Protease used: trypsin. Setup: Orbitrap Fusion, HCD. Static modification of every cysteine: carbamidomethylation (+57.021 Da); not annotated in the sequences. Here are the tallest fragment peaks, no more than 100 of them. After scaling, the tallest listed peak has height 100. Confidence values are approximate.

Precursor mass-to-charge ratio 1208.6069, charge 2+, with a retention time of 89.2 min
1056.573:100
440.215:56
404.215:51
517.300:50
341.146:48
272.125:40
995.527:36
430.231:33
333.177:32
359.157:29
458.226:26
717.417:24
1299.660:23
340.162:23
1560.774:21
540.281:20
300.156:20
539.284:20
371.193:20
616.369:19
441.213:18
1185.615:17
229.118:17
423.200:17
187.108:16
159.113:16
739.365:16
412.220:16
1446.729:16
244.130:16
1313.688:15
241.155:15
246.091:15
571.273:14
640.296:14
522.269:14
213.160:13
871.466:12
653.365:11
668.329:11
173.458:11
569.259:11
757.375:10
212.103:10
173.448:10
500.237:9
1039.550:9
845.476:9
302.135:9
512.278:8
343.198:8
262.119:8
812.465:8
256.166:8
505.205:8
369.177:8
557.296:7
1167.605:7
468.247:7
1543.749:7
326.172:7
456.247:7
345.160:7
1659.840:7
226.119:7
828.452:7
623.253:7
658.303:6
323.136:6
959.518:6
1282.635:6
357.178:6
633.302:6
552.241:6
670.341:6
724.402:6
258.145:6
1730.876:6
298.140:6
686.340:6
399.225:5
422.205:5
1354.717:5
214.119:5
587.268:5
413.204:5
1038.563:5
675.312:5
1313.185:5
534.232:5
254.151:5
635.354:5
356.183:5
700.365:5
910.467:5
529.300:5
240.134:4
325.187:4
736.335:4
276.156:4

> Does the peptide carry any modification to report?
No modification to report.

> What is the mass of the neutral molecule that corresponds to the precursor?
With 1.00728 as the proton mass, (m/z − 1.00728) × 2 = 2415.199 Da.

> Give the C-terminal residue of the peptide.
K, lysine.

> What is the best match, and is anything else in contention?
SVDGVVEAVNFNEPNQTVIAGEK
Match confidence: 99%

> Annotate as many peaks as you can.
276.156 (y2); 333.177 (y3); 404.215 (y4); 517.300 (y5); 616.369 (y6); 717.417 (y7); 845.476 (y8); 959.518 (y9); 1056.573 (y10); 1185.615 (y11); 1299.660 (y12); 1446.729 (y13); 1560.774 (y14); 1659.840 (y15); 1730.876 (y16); 187.108 (b2); 302.135 (b3); 359.157 (b4); 458.226 (b5); 557.296 (b6); 686.340 (b7); 757.375 (b8); 258.145 (y2-H2O); 828.452 (y8-NH3); 1038.563 (y10-H2O); 1039.550 (y10-NH3); 1167.605 (y11-H2O); 1282.635 (y12-NH3); 1543.749 (y14-NH3); 341.146 (b4-H2O); 440.215 (b5-H2O); 539.284 (b6-H2O); 668.329 (b7-H2O); 739.365 (b8-H2O); 159.113 (a2); 430.231 (a5); 529.300 (a6); 212.103 (internal PN); 213.160 (internal VI); 214.119 (internal VN); 229.118 (internal VE); 256.166 (internal GVV); 262.119 (internal NF); 272.125 (internal VDG); 300.156 (internal VEA); 340.162 (internal PNQ); 371.193 (internal VDGV); 399.225 (internal VVEA); 441.213 (internal PNQT); 505.205 (internal NFNE); 540.281 (internal PNQTV); 653.365 (internal PNQTVI)

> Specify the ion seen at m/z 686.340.
For m/z 686.340, the assignment is b7: the first 7 residues (SVDGVVE), charge 1+.

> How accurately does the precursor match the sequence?
Expected m/z 1208.6032; deviation +3.1 ppm.

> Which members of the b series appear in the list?
b2, b3, b4, b5, b6, b7 and b8.

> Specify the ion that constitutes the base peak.
The peak at m/z 1056.573 belongs to y10, i.e. the last 10 residues (PNQTVIAGEK), charge 1+.